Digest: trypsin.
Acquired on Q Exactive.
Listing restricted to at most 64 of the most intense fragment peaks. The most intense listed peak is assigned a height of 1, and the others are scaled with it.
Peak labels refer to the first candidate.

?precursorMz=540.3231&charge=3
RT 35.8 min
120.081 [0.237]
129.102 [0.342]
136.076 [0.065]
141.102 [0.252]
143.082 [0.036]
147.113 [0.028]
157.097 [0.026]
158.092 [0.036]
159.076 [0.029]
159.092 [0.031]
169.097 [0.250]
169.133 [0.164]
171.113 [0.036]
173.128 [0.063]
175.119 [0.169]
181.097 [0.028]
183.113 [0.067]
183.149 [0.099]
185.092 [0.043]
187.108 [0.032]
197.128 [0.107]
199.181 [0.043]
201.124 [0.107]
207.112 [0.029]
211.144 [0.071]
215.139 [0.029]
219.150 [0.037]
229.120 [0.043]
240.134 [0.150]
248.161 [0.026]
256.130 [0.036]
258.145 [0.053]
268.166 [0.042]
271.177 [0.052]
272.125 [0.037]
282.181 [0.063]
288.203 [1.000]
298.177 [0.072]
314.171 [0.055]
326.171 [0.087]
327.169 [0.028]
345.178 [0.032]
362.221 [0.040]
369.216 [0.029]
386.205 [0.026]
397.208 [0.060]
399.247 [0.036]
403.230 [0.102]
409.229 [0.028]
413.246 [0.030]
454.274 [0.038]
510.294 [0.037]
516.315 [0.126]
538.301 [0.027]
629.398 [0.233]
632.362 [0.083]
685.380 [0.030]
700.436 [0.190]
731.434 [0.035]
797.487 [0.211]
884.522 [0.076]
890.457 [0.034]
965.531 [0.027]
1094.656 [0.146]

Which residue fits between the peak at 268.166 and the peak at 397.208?
Gap: 129.042 | Match: glutamate (E) | Residue mass: 129.043

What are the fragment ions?
ion	m/z
a2	141.102
internal SP-CO	157.097
y1-NH3	158.092
b2	169.097
internal PV-CO	169.133
internal LS-CO	173.128
y1	175.119
internal LS-H2O	183.113
internal PL-CO	183.149
internal SP	185.092
internal PV	197.128
internal LS	201.124
internal PL	211.144
internal VE	229.120
internal EK-H2O	240.134
internal SPA	256.130
internal EK	258.145
b3	268.166
y2-NH3	271.177
internal PAL	282.181
y2	288.203
internal PLS	298.177
internal PVE	326.171
a4	369.216
y3-NH3	386.205
b4	397.208
y7++	399.247
y3	403.230
internal PALID	510.294
y4	516.315
y5	629.398
y6	700.436
y7	797.487
y8	884.522
y10	1094.656

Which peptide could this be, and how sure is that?
  APVEKPLSPALIDLR (confidence 99%)

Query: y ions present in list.
y1, y2, y3, y4, y5, y6, y7, y8 and y10.

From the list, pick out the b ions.
b2, b3 and b4.